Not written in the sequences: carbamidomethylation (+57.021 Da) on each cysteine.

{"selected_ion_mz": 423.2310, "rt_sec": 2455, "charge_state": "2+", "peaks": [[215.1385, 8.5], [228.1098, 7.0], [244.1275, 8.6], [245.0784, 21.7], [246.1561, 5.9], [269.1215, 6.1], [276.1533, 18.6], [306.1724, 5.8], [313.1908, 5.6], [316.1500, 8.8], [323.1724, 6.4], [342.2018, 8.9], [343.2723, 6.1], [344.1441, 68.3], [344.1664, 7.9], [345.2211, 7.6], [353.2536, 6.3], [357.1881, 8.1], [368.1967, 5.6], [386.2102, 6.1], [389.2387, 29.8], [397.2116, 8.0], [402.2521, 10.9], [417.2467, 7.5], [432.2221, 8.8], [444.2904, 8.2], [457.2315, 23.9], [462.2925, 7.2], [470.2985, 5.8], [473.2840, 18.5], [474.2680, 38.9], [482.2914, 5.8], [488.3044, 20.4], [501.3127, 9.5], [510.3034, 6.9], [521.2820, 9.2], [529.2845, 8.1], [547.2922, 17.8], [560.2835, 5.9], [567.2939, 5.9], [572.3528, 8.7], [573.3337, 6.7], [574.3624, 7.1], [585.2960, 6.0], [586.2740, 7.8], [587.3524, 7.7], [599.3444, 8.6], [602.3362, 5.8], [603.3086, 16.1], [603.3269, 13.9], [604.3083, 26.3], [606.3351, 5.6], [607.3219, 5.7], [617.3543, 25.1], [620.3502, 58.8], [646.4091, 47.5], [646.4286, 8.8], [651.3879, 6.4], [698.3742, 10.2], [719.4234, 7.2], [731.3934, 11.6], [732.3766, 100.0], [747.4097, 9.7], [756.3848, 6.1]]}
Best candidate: IDEVLEK - almost certain
Calculated mass: 844.4542 Da
Error: -8.0 ppm
Matched intensity: 34%
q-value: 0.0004
Protein: Biotin synthase (bio2, O59778)
Observed mass: 844.447 Da
Annotated peaks:
* 732.3766 = y6
* 344.1441 = int DEV
* 389.2387 = y3
* 617.3543 = y5
* 457.2315 = b4
* 488.3044 = y4
* 276.1533 = y2
* 342.2018 = int EVL
* 599.3444 = y5-H2O
* 470.2985 = y4-H2O

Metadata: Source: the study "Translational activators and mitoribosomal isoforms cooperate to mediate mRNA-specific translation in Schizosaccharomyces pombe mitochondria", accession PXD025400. Species: Schizosaccharomyces pombe 927. Sample conditions: material: mitochondria; extract: anti-cMyc immunoprecipitate. Digested with trypsin. Mass spectrometer used: timsTOF Pro.